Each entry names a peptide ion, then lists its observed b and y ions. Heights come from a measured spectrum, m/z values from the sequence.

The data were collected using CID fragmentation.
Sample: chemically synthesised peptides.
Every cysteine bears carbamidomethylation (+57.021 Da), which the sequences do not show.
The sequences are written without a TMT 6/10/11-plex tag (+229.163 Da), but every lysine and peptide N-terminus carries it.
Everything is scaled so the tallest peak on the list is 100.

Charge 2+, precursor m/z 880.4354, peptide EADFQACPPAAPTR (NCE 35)
359.21 15 b1
373.22 8 y3
430.25 11 b2
444.26 6 y4
515.29 3 y5
545.28 96 b3
612.35 8 y6
665.81 2 y12++
692.35 26 b4
709.40 78 y7
820.40 32 b5
869.43 14 y8
891.44 17 b6
940.47 26 y9
1051.47 61 b7
1068.53 16 y10
1148.52 2 b8
1215.59 100 y11
1316.61 7 b10
1330.62 15 y12
1387.65 12 b11
1401.66 18 y13
1585.75 4 b13

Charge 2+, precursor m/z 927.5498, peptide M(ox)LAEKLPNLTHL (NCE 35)
269.16 3 y2
370.21 4 y3
377.21 2 b1
483.29 4 y4
490.29 2 b2
561.33 2 b3
580.86 7 b6++
582.87 1 y8++
597.34 10 y5
629.39 1 b7++
682.91 9 y10++
686.41 12 b8++
690.37 7 b4
694.39 36 y6
739.45 14 y11++
742.95 14 b9++
793.47 32 b10++
807.47 11 y7
862.00 100 b11++
1047.63 10 b5
1160.71 26 b6
1164.73 12 y8
1257.76 3 b7
1293.77 3 y9
1364.81 3 y10
1371.81 2 b8
1477.89 3 y11
1484.89 4 b9
1585.94 7 b10

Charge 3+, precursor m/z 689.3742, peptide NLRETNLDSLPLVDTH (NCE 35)
257.12 7 y2
372.15 4 y3
457.30 2 b2
471.22 2 y4
479.27 2 b6++
535.81 3 b7++
584.30 3 y5
593.32 46 b8++
612.32 4 y11++
613.40 2 b3
636.84 21 b9++
662.84 8 y12++
681.36 4 y6
693.38 14 b10++
727.36 1 y13++
741.91 7 b11++
742.44 8 b4
794.44 1 y7
798.45 36 b12++
805.41 2 y14++
843.49 3 b5
847.99 23 b13++
861.95 4 y15++
881.47 6 y8
905.50 100 b14++
956.02 19 b15++
957.53 10 b6
996.50 1 y9
1185.64 2 b8
1272.67 1 b9
1385.76 7 b10

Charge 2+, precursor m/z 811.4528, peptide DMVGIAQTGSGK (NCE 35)
345.20 39 b1
376.28 14 y1
433.30 14 y2
476.24 47 b2
520.33 8 y3
524.30 2 y9++
573.84 1 y10++
575.31 54 b3
577.35 37 y4
632.33 58 b4
678.40 45 y5
745.41 86 b5
816.45 11 b6
877.49 100 y7
944.51 35 b7
990.58 17 y8
1045.55 16 b8
1047.60 98 y9
1102.58 6 b9
1146.67 30 y10
1189.61 12 b10
1246.63 8 b11
1277.71 29 y11

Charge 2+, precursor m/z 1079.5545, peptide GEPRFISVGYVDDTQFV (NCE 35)
416.23 14 b2
558.32 1 b8++
586.83 2 b9++
668.37 6 b10++
669.39 2 b4
717.90 7 b11++
775.41 57 b12++
816.46 2 b5
823.38 3 y7
832.93 100 b13++
883.45 7 b14++
929.54 8 b6
947.48 59 b15++
986.45 1 y8
1016.57 3 b7
1021.02 41 b16++
1043.47 3 y9
1115.64 6 b8
1172.66 2 b9
1335.73 6 b10
1434.79 6 b11
1549.82 3 b12
1664.85 3 b13
1742.87 10 y15
1765.90 2 b14

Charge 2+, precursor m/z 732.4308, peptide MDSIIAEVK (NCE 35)
376.28 100 y1
475.34 50 y2
476.24 83 b2
563.27 17 b3
604.39 17 y3
675.42 50 y4
676.35 50 b4
788.51 50 y5
789.44 50 b5
860.47 33 b6
988.62 67 y7
989.52 67 b7
1088.59 33 b8
1103.65 17 y8

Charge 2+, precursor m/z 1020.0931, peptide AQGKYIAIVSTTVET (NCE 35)
301.21 1 b1
429.27 4 b2
486.29 1 b3
595.87 25 b7++
637.30 2 y6
652.41 34 b8++
701.94 42 b9++
736.37 17 y7
745.46 33 b10++
795.98 25 b11++
843.55 6 b4
846.51 16 b12++
849.46 4 y8
869.99 3 y14++
896.04 12 b13++
920.49 4 y9
960.56 100 b14++
1119.69 12 b6
1190.73 15 b7
1196.64 4 y11
1303.81 25 b8
1402.88 14 b9
1489.91 4 b10
1590.96 2 b11